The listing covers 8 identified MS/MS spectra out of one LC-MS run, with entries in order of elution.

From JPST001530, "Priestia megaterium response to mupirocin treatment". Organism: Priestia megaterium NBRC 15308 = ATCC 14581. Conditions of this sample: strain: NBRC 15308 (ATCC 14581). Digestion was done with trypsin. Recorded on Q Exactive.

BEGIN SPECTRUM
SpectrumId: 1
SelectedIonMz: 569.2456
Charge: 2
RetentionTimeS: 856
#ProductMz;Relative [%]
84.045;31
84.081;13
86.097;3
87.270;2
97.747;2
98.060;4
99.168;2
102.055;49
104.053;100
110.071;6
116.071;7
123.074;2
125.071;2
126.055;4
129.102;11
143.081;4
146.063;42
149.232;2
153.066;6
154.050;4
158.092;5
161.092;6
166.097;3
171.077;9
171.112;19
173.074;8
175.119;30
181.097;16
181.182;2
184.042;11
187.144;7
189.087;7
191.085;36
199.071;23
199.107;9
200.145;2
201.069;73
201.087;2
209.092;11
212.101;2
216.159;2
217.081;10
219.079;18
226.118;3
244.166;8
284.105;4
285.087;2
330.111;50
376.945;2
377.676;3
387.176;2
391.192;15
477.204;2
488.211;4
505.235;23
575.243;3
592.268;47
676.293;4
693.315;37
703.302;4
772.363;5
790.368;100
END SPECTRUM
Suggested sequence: MSEPTSNSER [almost certain, 99%]
Calculated monoisotopic mass: 1136.4768 Da; Matched intensity: 79%; Order not shown by the fragments: M1-S2, S8-E9
Labelled peaks:
| m/z | ion |
|---|---|
| 175.119 | y1 |
| 391.192 | y3 |
| 505.235 | y4 |
| 592.268 | y5 |
| 693.315 | y6 |
| 790.368 | y7 |
| 219.079 | b2 |
| 158.092 | y1-NH3 |
| 488.211 | y4-NH3 |
| 575.243 | y5-NH3 |
| 676.293 | y6-NH3 |
| 772.363 | y7-H2O |
| 387.176 | y7-NH3^2 |
| 201.069 | b2-H2O |
| 330.111 | b3-H2O |
| 191.085 | a2 |
| 161.092 | int. TS-CO |
| 171.077 | int. TS-H2O |
| 171.112 | int. PT-CO |
| 181.097 | int. PT-H2O |
| 189.087 | int. TS |
| 199.071 | int. SE-H2O |
| 199.107 | int. PT |
| 217.081 | int. SE |
| 84.045 | immonium E-H2O |
| 102.055 | immonium E |
| 104.053 | immonium M |

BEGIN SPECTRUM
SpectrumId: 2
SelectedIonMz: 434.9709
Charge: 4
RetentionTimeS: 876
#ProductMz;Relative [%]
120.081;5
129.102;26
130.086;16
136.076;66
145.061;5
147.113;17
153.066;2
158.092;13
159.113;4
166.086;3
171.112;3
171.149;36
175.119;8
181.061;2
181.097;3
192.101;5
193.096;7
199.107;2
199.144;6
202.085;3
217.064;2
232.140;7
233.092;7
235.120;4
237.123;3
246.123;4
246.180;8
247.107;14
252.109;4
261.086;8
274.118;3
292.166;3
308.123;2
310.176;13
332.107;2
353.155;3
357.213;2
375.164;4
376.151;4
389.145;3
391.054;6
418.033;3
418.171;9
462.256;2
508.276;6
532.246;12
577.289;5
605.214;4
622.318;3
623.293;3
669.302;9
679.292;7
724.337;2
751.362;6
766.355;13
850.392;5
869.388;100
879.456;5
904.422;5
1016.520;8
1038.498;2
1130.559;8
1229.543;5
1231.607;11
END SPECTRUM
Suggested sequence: VVSGYTGGHKENPTYK [almost certain, 99%]
Calculated monoisotopic mass: 1735.8529 Da; Matched intensity: 42%; Order not shown by the fragments: S3-Y5, P13-T14
Labelled peaks:
| m/z | ion |
|---|---|
| 147.113 | y1 |
| 310.176 | y2 |
| 508.276 | y4 |
| 622.318 | y5 |
| 751.362 | y6 |
| 879.456 | y7 |
| 1016.520 | y8 |
| 1130.559 | y10 |
| 1231.607 | y11 |
| 199.144 | b2 |
| 129.102 | y1-H2O |
| 130.086 | y1-NH3 |
| 292.166 | y2-H2O |
| 171.149 | a2 |
| 252.109 | int. GGH |
| 308.123 | int. SGY |
| 353.155 | int. TGGH |
| 136.076 | immonium Y |
Apparently also in the isolation window: GSVM(+15.99)NPNDHPHGGGEGR [z=4] - b2 145.061, y1 175.119, y2 232.140, y6 532.246, y7 669.302, y8 766.355, y12 1229.543

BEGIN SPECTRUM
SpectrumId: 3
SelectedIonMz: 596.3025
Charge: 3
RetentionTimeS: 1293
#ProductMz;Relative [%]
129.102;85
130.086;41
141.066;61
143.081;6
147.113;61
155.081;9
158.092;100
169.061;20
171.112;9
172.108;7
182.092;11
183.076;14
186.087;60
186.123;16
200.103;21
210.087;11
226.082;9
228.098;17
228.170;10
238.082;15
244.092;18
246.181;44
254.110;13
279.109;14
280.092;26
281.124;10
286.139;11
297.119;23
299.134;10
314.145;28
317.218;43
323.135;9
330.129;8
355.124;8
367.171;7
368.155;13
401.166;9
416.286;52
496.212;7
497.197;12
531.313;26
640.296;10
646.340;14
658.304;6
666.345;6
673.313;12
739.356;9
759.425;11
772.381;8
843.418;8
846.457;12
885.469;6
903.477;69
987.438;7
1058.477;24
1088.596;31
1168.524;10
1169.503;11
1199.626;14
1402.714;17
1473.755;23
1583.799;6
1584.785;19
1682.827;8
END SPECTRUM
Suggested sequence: NAQAANEGKGSLDDVAVK [almost certain, 99%]
Calculated monoisotopic mass: 1785.8857 Da; Matched intensity: 73%; Order not shown by the fragments: N1-A2, N6-E7, G8-K9
Labelled peaks:
| m/z | ion |
|---|---|
| 147.113 | y1 |
| 246.181 | y2 |
| 317.218 | y3 |
| 416.286 | y4 |
| 531.313 | y5 |
| 646.340 | y6 |
| 759.425 | y7 |
| 846.457 | y8 |
| 903.477 | y9 |
| 1088.596 | y11 |
| 666.345 | y13^2 |
| 1402.714 | y14 |
| 1473.755 | y15 |
| 186.087 | b2 |
| 314.145 | b3 |
| 129.102 | y1-H2O |
| 130.086 | y1-NH3 |
| 228.170 | y2-H2O |
| 885.469 | y9-H2O |
| 1199.626 | y12-H2O |
| 1583.799 | y16-H2O |
| 1584.785 | y16-NH3 |
| 169.061 | b2-NH3 |
| 297.119 | b3-NH3 |
| 367.171 | b4-H2O |
| 368.155 | b4-NH3 |
| 158.092 | a2 |
| 143.081 | int. AA |
| 171.112 | int. VA |
| 172.108 | int. AQ-CO |
| 186.123 | int. GK |
| 200.103 | int. AQ |
| 226.082 | int. NE-H2O |
| 244.092 | int. NE |
| 286.139 | int. DVA |
| 330.129 | int. DDV |
| 401.166 | int. DDVA |

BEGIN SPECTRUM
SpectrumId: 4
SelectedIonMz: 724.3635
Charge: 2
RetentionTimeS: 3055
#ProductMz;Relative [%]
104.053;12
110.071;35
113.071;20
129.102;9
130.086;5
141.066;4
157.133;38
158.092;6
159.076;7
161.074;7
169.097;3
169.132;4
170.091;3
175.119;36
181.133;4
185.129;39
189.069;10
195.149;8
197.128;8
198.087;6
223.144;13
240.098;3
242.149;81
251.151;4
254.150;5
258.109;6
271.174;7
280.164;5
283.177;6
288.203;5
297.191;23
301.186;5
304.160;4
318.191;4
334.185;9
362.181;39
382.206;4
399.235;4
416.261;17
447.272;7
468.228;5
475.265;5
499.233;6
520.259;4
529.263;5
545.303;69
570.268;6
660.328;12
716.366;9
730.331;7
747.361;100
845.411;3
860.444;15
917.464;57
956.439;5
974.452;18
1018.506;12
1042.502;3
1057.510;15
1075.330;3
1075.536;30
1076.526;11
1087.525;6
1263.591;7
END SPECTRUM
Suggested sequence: LAGMGTGISDEQLR [almost certain, 99%]
Calculated monoisotopic mass: 1446.7137 Da; Matched intensity: 65%; Order not shown by the fragments: L1-A2
Labelled peaks:
| m/z | ion |
|---|---|
| 175.119 | y1 |
| 288.203 | y2 |
| 416.261 | y3 |
| 545.303 | y4 |
| 660.328 | y5 |
| 747.361 | y6 |
| 860.444 | y7 |
| 917.464 | y8 |
| 1018.506 | y9 |
| 1075.536 | y10 |
| 1263.591 | y12 |
| 185.129 | b2 |
| 242.149 | b3 |
| 158.092 | y1-NH3 |
| 271.174 | y2-NH3 |
| 399.235 | y3-NH3 |
| 730.331 | y6-NH3 |
| 529.263 | y10-H2O^2 |
| 570.268 | b7-H2O |
| 157.133 | a2 |
| 141.066 | int. GT-H2O |
| 159.076 | int. GT |
| 161.074 | int. GM-CO |
| 189.069 | int. GM |
| 240.098 | int. EQ-H2O |
| 258.109 | int. EQ |
| 104.053 | immonium M |

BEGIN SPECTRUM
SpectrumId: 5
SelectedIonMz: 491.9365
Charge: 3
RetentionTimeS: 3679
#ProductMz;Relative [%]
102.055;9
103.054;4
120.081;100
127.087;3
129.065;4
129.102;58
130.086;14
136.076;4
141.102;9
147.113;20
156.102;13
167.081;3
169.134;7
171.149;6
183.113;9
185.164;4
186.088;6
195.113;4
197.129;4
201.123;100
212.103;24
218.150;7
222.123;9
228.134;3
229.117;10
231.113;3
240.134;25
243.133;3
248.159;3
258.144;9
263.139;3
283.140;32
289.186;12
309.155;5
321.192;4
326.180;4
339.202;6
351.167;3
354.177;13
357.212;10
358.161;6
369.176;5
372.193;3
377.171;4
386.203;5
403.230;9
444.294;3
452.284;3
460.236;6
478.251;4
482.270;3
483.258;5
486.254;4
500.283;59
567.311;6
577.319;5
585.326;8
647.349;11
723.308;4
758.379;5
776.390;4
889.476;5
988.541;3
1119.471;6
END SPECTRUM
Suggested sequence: DIEKVIEFPNAAK [almost certain, 99%]
Calculated monoisotopic mass: 1472.7875 Da; Matched intensity: 79%; Order not shown by the fragments: D1-I2
Labelled peaks:
| m/z | ion |
|---|---|
| 147.113 | y1 |
| 218.150 | y2 |
| 289.186 | y3 |
| 403.230 | y4 |
| 500.283 | y5 |
| 647.349 | y6 |
| 776.390 | y7 |
| 889.476 | y8 |
| 988.541 | y9 |
| 229.117 | b2 |
| 358.161 | b3 |
| 486.254 | b4 |
| 585.326 | b5 |
| 129.102 | y1-H2O |
| 130.086 | y1-NH3 |
| 386.203 | y4-NH3 |
| 483.258 | y5-NH3 |
| 758.379 | y7-H2O |
| 567.311 | b5-H2O |
| 201.123 | a2 |
| 186.088 | int. NA |
| 212.103 | int. PN |
| 240.134 | int. EK-H2O |
| 243.133 | int. IE |
| 258.144 | int. EK |
| 283.140 | int. PNA |
| 339.202 | int. EKV-H2O |
| 354.177 | int. PNAA |
| 357.212 | int. EKV |
| 102.055 | immonium E |
| 120.081 | immonium F |

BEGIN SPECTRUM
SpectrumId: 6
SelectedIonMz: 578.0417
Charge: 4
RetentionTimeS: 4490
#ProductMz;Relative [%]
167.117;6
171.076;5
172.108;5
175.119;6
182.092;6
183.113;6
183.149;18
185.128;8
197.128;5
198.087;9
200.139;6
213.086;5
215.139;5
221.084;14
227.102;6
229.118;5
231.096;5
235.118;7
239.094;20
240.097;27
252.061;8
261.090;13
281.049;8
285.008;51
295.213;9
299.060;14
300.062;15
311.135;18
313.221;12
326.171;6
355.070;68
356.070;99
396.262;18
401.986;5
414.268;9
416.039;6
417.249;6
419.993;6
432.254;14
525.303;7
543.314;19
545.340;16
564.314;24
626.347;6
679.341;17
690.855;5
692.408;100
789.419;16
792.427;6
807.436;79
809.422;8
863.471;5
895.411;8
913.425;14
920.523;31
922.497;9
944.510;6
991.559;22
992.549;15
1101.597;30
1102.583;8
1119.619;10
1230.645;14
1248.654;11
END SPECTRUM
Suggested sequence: KALTETNGDMEQAIDFLREK [almost certain, 99%]
Calculated monoisotopic mass: 2308.1369 Da; Matched intensity: 48%; Order not shown by the fragments: K1-A2, T6-M10, R18-K20
Labelled peaks:
| m/z | ion |
|---|---|
| 432.254 | y3 |
| 545.340 | y4 |
| 692.408 | y5 |
| 807.436 | y6 |
| 920.523 | y7 |
| 991.559 | y8 |
| 1119.619 | y9 |
| 1248.654 | y10 |
| 200.139 | b2 |
| 313.221 | b3 |
| 414.268 | b4 |
| 543.314 | b5 |
| 789.419 | y6-H2O |
| 1101.597 | y9-H2O |
| 1102.583 | y9-NH3 |
| 1230.645 | y10-H2O |
| 183.113 | b2-NH3 |
| 295.213 | b3-H2O |
| 396.262 | b4-H2O |
| 525.303 | b5-H2O |
| 626.347 | b6-H2O |
| 913.425 | b9-NH3 |
| 185.128 | int. AL |
| 197.128 | int. LT-H2O |
| 213.086 | int. TE-H2O |
| 215.139 | int. LT |
| 229.118 | int. ID |
| 231.096 | int. TE |
| 261.090 | int. ME |

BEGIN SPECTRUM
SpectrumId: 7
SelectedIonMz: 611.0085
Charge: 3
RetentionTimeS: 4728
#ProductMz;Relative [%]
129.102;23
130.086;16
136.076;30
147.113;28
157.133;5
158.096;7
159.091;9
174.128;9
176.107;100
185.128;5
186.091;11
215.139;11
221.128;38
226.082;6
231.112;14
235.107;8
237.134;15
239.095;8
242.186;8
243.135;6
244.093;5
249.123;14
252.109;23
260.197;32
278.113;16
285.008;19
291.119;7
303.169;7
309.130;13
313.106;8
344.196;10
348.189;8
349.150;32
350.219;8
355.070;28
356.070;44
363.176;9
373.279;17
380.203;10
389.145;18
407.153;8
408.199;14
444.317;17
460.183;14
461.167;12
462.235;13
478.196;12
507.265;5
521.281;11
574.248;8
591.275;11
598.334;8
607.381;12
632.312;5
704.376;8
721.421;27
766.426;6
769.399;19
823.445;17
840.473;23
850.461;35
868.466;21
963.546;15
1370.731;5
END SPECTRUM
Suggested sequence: FTLVHNGVIENYAILK [almost certain, 99%]
Calculated monoisotopic mass: 1830.0040 Da; Matched intensity: 52%; Order not shown by the fragments: F1-T2, L3-V4, N6-G7
Labelled peaks:
| m/z | ion |
|---|---|
| 147.113 | y1 |
| 260.197 | y2 |
| 373.279 | y3 |
| 444.317 | y4 |
| 607.381 | y5 |
| 721.421 | y6 |
| 850.461 | y7 |
| 963.546 | y8 |
| 1370.731 | y12 |
| 249.123 | b2 |
| 598.334 | b5 |
| 769.399 | b7 |
| 868.466 | b8 |
| 129.102 | y1-H2O |
| 130.086 | y1-NH3 |
| 242.186 | y2-H2O |
| 231.112 | b2-H2O |
| 344.196 | b3-H2O |
| 221.128 | a2 |
| 840.473 | a8 |
| 309.130 | int. HNG |
| 348.189 | int. YAI |
| 349.150 | int. NYA |
| 350.219 | int. LVH |
| 389.145 | int. ENY-H2O |
| 407.153 | int. ENY |
| 408.199 | int. VHNG |
| 462.235 | int. NYAI |
| 136.076 | immonium Y |

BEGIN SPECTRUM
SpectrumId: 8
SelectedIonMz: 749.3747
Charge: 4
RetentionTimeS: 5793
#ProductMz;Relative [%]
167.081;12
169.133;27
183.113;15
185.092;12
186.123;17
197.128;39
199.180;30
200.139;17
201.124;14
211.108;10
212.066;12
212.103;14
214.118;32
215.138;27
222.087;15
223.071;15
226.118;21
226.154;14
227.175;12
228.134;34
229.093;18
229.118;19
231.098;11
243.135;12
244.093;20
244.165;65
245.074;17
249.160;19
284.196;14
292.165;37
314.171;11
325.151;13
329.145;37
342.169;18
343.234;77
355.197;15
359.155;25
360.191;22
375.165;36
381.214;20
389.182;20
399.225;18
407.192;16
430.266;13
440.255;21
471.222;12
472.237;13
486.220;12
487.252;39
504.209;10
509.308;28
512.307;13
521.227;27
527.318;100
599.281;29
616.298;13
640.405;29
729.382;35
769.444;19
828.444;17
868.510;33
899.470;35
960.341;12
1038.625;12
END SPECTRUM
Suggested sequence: AGDEIDEDDVLAEVQNDKAVVEIPSPVK [highly likely, 90%]
Calculated monoisotopic mass: 2993.4717 Da; Matched intensity: 29%; Order not shown by the fragments: A1-D3, E4-I5, D6-D9, V10-K18, A19-V20, P26-K28
Labelled peaks:
| m/z | ion |
|---|---|
| 343.234 | y3 |
| 430.266 | y4 |
| 527.318 | y5 |
| 640.405 | y6 |
| 769.444 | y7 |
| 868.510 | y8 |
| 1038.625 | y10 |
| 244.093 | b3 |
| 486.220 | b5 |
| 960.341 | b9 |
| 509.308 | y5-H2O |
| 284.196 | int. VLA |
| 314.171 | int. LAE |
| 381.214 | int. PSPV |
| 399.225 | int. DVLA |
| 471.222 | int. EVQN |